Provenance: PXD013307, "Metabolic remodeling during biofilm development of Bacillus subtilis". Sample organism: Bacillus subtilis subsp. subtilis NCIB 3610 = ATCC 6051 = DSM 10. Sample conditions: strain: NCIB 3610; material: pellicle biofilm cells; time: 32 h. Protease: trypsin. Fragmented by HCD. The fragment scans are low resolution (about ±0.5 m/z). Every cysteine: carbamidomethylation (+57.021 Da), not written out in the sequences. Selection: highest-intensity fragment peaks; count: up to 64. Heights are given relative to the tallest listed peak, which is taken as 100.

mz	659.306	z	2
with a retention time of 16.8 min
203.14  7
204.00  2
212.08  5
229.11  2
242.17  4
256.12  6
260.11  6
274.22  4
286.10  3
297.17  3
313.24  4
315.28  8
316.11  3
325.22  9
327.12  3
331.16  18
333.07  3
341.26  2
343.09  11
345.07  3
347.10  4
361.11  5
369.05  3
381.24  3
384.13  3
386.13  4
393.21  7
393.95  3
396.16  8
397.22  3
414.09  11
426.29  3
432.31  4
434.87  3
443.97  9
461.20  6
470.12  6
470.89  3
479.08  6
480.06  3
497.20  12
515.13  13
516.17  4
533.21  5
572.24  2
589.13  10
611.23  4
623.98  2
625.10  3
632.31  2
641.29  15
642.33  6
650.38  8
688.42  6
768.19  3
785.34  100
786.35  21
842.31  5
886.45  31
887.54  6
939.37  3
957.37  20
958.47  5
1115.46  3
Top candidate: SDGTATPVQNGDR
Estimated confidence: 0.99
Competing matches: none close
PTMs: none
Theoretical neutral mass: 1316.5957 Da
Intensity explained: 61%
Backbone bonds with an ion: 9 of 12
Observed mass: 1316.597 Da
Interpreted peaks: 203.14 is b2 | 242.17 is b3-H2O | 260.11 is b3 | 333.07 is a4 | 343.09 is b4-H2O | 347.10 is y3 | 361.11 is b4 | 414.09 is b5-H2O | 432.31 is b5 | 443.97 is y8²⁺ | 461.20 is y4 | 515.13 is b6-H2O | 516.17 is b6-H2O 13C | 533.21 is b6 | 572.24 is y5-NH3 | 589.13 is y5 | 688.42 is y6 | 785.34 is y7 | 786.35 is y7 13C | 886.45 is y8 | 887.54 is y8 13C | 939.37 is y9-H2O | 957.37 is y9 | 958.47 is y9 13C